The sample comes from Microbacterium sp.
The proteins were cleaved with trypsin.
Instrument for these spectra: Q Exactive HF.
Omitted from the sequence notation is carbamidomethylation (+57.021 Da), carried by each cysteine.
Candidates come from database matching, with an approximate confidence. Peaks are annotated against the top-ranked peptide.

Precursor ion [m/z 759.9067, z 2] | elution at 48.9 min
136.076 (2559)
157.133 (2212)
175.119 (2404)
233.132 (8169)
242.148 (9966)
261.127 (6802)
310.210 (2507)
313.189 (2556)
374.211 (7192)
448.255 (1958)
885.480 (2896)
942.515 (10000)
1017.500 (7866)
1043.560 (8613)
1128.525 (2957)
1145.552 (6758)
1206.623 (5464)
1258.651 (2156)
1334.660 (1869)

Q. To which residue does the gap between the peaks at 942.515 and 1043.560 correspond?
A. Spacing 101.045 -> threonine (T), residue mass 101.048.

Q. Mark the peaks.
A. y(9) (942.515), b(3) (242.148), y(10) (1043.560), y(11) (1206.623), y(8) (885.480), Imm-Y (136.076), b(4) (313.189), y(1) (175.119), a(2) (157.133), y(13) (1334.660)

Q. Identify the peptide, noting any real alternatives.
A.
  ALGAYTGGQAVQQVR, almost certain, 99%

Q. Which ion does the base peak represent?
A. What appears at m/z 942.515 is y(9), namely the last 9 residues (GGQAVQQVR), charge 1+.

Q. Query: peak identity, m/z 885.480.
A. Ion: y(8). m/z: 885.480. Corresponds to the last 8 residues (GQAVQQVR), charge 1+.

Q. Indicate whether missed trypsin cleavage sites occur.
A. There are none.

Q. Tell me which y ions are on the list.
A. y1, y8, y9, y10, y11 and y13.